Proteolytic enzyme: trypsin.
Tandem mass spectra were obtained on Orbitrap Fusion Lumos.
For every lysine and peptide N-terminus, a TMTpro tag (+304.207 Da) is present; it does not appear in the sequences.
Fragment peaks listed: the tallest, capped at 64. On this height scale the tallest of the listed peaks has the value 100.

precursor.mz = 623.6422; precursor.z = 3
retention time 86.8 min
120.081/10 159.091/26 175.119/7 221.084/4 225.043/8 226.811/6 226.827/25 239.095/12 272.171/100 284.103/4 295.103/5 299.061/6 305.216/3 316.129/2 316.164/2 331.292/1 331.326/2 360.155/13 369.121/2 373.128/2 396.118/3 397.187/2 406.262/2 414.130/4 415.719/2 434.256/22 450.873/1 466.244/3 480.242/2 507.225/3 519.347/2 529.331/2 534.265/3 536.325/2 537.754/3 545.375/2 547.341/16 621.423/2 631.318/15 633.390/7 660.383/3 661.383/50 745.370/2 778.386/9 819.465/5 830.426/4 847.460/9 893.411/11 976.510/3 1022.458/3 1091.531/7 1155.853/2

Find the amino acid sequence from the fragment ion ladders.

With a charge of 3+, the precursor at m/z 623.6422 amounts to 1867.905 Da as a neutral molecule.

Here is the y series, read from the C-terminus and starting from water plus a proton (19.018):
y1 175.119: +156.101 = R
y2 272.171: +97.052 = P
y4 534.265: +262.094 = a gap consistent with D + F, or M + M
y5 631.318: +97.053 = P
y6 778.386: +147.068 = F
y7 893.411: +115.025 = D
y8 1022.458: +129.047 = E
Gap from the last y ion to MH+: 846.45 = residues not identified by this step

In the b series, reading runs from the N-terminus and begins at a proton (1.007):
b1 434.256: +433.249 = E with the terminal +304.21
b2 547.341: +113.085 = L/I
b3 661.383: +114.042 = N
b4 847.460: +186.077 = W
b5 976.510: +129.050 = E
b6 1091.531: +115.021 = D

Sequence with mass gaps: ELNWEDFP<gap 262.094>PR. L = Leu or Ile.

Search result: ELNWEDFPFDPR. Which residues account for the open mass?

262.094: FD, 262.095 by calculation
The peptide's calculated mass is 1867.907 Da.

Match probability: 99%
Assigned peaks: 120.081 (immonium F); 159.091 (immonium W); 175.119 (y1); 272.171 (y2); 305.216 (whole tag); 316.129 (WE internal); 316.164 (y5++); 360.155 (DFP internal); 406.262 (a1); 434.256 (b1); 507.225 (DFPF internal); 519.347 (a2); 529.331 (b2-H2O); 534.265 (y4); 547.341 (b2); 631.318 (y5); 633.390 (a3); 661.383 (b3); 778.386 (y6); 819.465 (a4); 847.460 (b4); 893.411 (y7); 976.510 (b5); 1022.458 (y8); 1091.531 (b6)